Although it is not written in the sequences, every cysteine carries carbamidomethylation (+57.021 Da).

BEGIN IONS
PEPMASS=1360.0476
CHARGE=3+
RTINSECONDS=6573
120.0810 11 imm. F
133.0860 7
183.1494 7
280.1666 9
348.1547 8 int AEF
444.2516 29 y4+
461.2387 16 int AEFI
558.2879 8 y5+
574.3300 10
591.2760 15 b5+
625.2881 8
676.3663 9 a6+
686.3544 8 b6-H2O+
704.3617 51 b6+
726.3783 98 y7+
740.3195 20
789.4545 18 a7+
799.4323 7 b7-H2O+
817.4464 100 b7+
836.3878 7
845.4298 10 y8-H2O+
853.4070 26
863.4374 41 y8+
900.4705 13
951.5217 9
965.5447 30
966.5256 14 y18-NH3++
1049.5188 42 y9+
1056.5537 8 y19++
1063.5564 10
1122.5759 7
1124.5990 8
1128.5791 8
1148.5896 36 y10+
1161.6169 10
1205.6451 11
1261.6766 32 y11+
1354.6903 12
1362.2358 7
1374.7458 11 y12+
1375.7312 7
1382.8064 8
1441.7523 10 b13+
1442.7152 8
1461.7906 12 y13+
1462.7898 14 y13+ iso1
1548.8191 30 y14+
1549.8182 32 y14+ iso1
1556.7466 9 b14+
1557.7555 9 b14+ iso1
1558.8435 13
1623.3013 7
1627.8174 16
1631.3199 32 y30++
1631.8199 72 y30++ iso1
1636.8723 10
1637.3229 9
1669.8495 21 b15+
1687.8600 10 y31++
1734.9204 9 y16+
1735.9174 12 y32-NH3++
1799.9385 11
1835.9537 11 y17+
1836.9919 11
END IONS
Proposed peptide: DKAEFILPNGQEVDLPISYLTSVSSLIVWHPANPAEK, firm
Molecular formula: C187H289N45O57; Precursor mass error: +2.7 ppm; Matched intensity: 73%; Bonds covered: 19 of 36; From protein: Microtubule-associated protein 1B (MAP1B, P46821); Location: 447-483; Protein's organism: Homo sapiens; Order taken from the database: D1-F5, P8-V13, P16-S18, Y19-L20, S22-V23, P31-A32, P34-K37

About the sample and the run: The sample was obtained from Homo sapiens. The sample: material: cultured cells; method: SILAC triplex (light, medium, heavy), Q Exactive HCD DDA; mixed cell types: embryonic stem cells, embryonic stem cell-derived MSC, bone marrow-derived MSC; extract: nuclear protein fraction; fraction: 2. Peptides were produced with trypsin as the protease. The data were collected using HCD fragmentation.